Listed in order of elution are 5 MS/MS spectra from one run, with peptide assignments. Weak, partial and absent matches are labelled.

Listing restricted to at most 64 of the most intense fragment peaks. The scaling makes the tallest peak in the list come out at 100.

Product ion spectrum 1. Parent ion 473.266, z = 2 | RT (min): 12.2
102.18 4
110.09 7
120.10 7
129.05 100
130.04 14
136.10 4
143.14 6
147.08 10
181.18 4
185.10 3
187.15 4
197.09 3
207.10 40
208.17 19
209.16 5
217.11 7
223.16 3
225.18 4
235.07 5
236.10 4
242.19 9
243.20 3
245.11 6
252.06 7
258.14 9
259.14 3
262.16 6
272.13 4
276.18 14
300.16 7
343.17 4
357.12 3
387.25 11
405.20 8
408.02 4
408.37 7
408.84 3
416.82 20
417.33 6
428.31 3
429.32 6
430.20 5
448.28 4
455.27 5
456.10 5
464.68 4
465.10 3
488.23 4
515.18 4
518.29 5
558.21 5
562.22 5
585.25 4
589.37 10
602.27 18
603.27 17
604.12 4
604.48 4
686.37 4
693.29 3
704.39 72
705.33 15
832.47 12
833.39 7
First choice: LKDAIEEK 98%
Formula: C41H72N10O15
What each peak is: 129.05 y1-H2O, 704.39 y6, 416.82 y7²⁺, 705.33 y6 M+1, 276.18 y2, 832.47 y7, 387.25 y3-H2O, 147.08 y1, 589.37 y5, 258.14 y2-H2O, 242.19 b2, 405.20 y3, 833.39 y7 M+1, 518.29 y4, 686.37 y6-H2O, 225.18 b2-NH3, 428.31 b4

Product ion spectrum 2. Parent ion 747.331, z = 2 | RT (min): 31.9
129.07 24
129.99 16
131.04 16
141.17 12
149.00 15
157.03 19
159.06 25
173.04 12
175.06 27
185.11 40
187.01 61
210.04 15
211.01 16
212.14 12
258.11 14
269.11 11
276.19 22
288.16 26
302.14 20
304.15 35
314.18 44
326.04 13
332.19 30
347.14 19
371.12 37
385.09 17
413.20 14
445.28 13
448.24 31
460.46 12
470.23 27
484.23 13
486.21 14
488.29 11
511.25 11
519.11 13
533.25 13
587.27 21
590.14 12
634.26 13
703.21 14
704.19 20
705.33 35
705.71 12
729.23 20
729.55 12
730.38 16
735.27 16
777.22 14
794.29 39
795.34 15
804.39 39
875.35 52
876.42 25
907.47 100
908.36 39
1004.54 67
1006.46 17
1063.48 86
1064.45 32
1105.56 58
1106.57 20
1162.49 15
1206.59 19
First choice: ESDVGVLC(+57.02)TNDER 99%
Formula: C58H96N18O26S
What each peak is: 907.47 y7, 1063.48 y9, 314.18 b3-H2O, 794.29 y6, 908.36 y7 M+1, 304.15 y2 or a3, 1064.45 y9 M+1, 332.19 b3, 470.23 b5-H2O, 175.06 y1, 587.27 b6, 157.03 y1-H2O, 1006.46 y8, 1162.49 y10, 795.34 y6 M+1, 413.20 b4-H2O, 634.26 y5, 533.25 y4, 488.29 b5

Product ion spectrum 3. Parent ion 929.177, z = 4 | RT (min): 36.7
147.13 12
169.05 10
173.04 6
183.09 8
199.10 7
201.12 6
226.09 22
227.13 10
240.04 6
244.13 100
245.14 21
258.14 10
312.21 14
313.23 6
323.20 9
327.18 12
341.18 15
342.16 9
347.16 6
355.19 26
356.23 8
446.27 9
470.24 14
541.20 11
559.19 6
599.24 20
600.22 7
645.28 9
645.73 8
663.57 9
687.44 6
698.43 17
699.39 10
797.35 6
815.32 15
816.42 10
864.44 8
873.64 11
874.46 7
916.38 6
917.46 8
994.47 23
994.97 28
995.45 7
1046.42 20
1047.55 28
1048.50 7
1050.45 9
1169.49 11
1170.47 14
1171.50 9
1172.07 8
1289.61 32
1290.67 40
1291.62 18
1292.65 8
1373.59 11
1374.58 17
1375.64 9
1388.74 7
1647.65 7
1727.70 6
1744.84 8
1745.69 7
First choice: LSEQTPEDKESEPAGEPGSVEEVPAEKDENFDPK 90%
Formula: C157H241N39O65
What each peak is: 244.13 y2, 1289.61 y11, 226.09 y2-H2O, 341.18 y3-H2O, 312.21 b3-H2O, 147.13 y1, 1373.59 b12, 873.64 y15²⁺, 541.20 b5-H2O, 645.28 y11²⁺, 864.44 y7, 1172.07 y32³⁺, 183.09 b2-H2O, 1388.74 y12, 201.12 b2, 559.19 b5, 1727.70 b16, 687.44 b12²⁺, 173.04 a2

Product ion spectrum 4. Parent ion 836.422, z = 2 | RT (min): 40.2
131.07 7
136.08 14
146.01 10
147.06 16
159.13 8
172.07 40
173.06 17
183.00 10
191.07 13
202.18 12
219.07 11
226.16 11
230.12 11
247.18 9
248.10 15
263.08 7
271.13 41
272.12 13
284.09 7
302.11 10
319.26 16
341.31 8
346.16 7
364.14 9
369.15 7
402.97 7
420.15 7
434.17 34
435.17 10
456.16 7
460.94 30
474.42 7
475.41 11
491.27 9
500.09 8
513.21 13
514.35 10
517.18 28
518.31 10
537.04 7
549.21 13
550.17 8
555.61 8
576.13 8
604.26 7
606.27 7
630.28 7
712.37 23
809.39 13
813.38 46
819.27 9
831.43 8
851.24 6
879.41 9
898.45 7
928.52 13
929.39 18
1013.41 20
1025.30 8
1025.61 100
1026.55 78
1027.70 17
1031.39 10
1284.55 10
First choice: unassigned

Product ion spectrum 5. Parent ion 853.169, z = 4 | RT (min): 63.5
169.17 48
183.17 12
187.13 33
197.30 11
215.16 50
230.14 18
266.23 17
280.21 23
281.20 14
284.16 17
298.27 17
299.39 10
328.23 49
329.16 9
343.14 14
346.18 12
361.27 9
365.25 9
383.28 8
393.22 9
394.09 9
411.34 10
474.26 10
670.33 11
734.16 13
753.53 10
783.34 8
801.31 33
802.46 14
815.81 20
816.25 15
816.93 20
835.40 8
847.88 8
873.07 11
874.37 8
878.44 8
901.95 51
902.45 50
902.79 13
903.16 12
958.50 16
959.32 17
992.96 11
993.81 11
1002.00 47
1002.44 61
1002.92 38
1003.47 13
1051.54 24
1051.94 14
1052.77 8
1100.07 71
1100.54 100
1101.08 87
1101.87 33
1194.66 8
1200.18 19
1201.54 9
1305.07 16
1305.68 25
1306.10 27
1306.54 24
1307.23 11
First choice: none found

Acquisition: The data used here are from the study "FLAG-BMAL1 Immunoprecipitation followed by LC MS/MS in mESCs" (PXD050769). The sample was sourced from Mus musculus. Nuclear extracts; anti-FLAG IP on Protein G magnetic beads; on-bead reduction, alkylation, trypsin digestion; C18 desalting. nanoLC (50 cm C18, 60 min gradient) on Orbitrap Fusion Lumos, positive DDA, HCD with ion-trap MS2. The sample: strain: JM8 embryonic stem cells; material: nuclear extract; treatment: anti-FLAG immunoprecipitation; extract: anti-FLAG pull-down, on-bead tryptic digest. The proteins had been digested by trypsin. Ion dissociation was performed by HCD. Expect fragment mass errors of up to 0.5 m/z.